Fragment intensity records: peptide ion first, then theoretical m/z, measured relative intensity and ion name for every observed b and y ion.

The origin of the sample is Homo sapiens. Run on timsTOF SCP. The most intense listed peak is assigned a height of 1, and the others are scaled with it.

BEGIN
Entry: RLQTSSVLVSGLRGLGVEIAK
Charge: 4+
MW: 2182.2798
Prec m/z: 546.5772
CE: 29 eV
mass/charge int assignment
649.893 1.000 y13++
799.485 0.686 y16++
386.719 0.599 b7++
600.359 0.590 y12++
331.234 0.552 y3
460.277 0.547 y4
556.843 0.543 y11++
616.366 0.375 y6
706.435 0.319 y14++
673.363 0.297 b6
398.251 0.271 b3
586.331 0.271 b5
772.431 0.228 b7
885.515 0.198 b8
END

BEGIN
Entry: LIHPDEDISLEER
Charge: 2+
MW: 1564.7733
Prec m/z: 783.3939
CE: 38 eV
mass/charge int assignment
304.162 1.000 y2
364.234 0.812 b3
433.204 0.646 y3
1262.626 0.503 b11
705.357 0.377 b6
546.288 0.314 y4
1202.554 0.309 y10
746.404 0.251 y6
633.320 0.234 y5
1105.501 0.183 y9
END

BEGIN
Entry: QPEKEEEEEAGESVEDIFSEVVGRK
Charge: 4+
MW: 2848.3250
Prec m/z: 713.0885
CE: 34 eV
mass/charge int assignment
825.920 1.000 y15++
732.888 0.895 y13++
861.439 0.800 y16++
689.372 0.700 y12++
355.161 0.639 b3
558.372 0.561 y5
736.805 0.544 b13++
990.481 0.533 y18++
639.838 0.505 y11++
921.515 0.505 y8
774.447 0.428 y7
999.427 0.406 b8
575.317 0.355 y10++
687.415 0.317 y6
1034.599 0.317 y9
360.235 0.289 y3
797.410 0.289 y14++
459.304 0.283 y4
870.384 0.278 b7
1278.669 0.189 y11
END

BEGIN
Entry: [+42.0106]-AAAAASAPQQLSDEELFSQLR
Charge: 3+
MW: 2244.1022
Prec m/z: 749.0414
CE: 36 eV
mass/charge int assignment
732.870 1.000 y12++
503.294 0.966 y4
650.362 0.892 y5
256.129 0.817 b3
398.203 0.797 b5
845.426 0.743 y14++
763.446 0.703 y6
959.979 0.696 y17++
1224.585 0.689 b13
327.166 0.608 b4
892.489 0.602 y7
288.203 0.561 y2
909.442 0.561 b10
416.262 0.487 y3
556.273 0.439 b7
1136.558 0.439 y9
880.944 0.311 y15++
1223.590 0.284 y10
END

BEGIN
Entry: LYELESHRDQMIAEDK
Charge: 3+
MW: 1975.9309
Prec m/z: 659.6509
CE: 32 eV
mass/charge int assignment
262.140 1.000 y2
932.431 0.735 y15++
519.281 0.716 b4
729.836 0.626 y12++
575.304 0.613 y5
665.314 0.594 y11++
277.155 0.581 b2
850.899 0.574 y14++
786.378 0.562 y13++
462.219 0.522 y4
406.197 0.458 b3
END

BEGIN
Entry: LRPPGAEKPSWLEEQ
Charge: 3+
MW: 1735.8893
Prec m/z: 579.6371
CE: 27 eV
mass/charge int assignment
721.399 1.000 b7
731.396 0.905 b13++
795.917 0.905 b14++
276.119 0.876 y2
666.875 0.708 b12++
270.192 0.643 b2
610.333 0.547 b11++
521.319 0.540 b5
592.357 0.525 b6
425.251 0.343 b8++
849.494 0.321 b8
END

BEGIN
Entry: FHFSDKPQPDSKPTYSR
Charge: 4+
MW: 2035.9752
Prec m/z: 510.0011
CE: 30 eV
mass/charge int assignment
312.161 1.000 y5++
525.764 0.857 y9++
425.214 0.737 y3
432.203 0.692 b3
419.725 0.631 y7++
285.135 0.617 b2
623.315 0.586 y5
600.278 0.459 b10++
987.468 0.459 b8
762.357 0.451 b6
634.262 0.421 b5
838.442 0.406 y7
526.262 0.353 y4
END

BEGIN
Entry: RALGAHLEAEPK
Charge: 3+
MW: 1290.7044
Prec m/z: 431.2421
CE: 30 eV
mass/charge int assignment
469.288 1.000 b5
424.741 0.662 b8++
460.259 0.381 b9++
303.677 0.335 b6++
606.347 0.319 b6
244.166 0.240 y2
360.219 0.223 b7++
573.307 0.205 b11++
398.251 0.179 b4
524.780 0.167 b10++
476.248 0.157 y9++
848.474 0.151 b8
719.431 0.131 b7
1048.553 0.125 b10
341.230 0.120 b3
444.245 0.119 y4
823.431 0.119 y7
686.372 0.111 y6
373.208 0.109 y3
573.288 0.106 y5
951.489 0.035 y9
END